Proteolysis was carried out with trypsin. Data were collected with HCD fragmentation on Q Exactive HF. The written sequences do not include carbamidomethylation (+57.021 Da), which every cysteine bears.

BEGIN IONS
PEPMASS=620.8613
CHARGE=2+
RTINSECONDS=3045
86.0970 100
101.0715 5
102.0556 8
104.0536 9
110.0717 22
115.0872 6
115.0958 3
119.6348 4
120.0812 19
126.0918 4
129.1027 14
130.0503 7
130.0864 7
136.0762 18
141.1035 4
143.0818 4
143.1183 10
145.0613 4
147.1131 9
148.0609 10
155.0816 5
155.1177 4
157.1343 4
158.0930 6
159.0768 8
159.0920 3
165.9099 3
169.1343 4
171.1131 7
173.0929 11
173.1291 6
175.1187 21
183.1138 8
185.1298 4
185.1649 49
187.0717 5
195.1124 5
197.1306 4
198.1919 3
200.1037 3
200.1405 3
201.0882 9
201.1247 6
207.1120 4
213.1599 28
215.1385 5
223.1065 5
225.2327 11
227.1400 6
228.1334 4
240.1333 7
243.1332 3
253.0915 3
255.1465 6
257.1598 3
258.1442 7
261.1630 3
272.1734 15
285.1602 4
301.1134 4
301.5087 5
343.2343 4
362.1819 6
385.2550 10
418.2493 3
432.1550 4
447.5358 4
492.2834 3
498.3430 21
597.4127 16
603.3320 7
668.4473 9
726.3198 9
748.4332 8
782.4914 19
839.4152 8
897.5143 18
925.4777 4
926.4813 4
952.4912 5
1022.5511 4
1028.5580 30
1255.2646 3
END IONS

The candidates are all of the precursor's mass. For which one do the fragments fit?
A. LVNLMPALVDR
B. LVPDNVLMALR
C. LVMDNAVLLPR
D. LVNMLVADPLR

LVMDNAVLLPR, option C. Matched b and y ions: 3 for A, 3 for B, 10 for C and 4 for D.

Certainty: confident
Marked peaks: 86.0970 [immonium L/I] | 104.0536 [immonium M] | 143.1183 [internal AV-CO] | 158.0930 [y1-NH3] | 171.1131 [internal AV] | 175.1187 [y1] | 185.1649 [a2] | 213.1599 [b2] | 255.1465 [y2-NH3] | 272.1734 [y2] | 301.1134 [internal DNA] | 385.2550 [y3] | 432.1550 [internal MDNA] | 498.3430 [y4] | 597.4127 [y5] | 668.4473 [y6] | 782.4914 [y7] | 897.5143 [y8] | 1028.5580 [y9]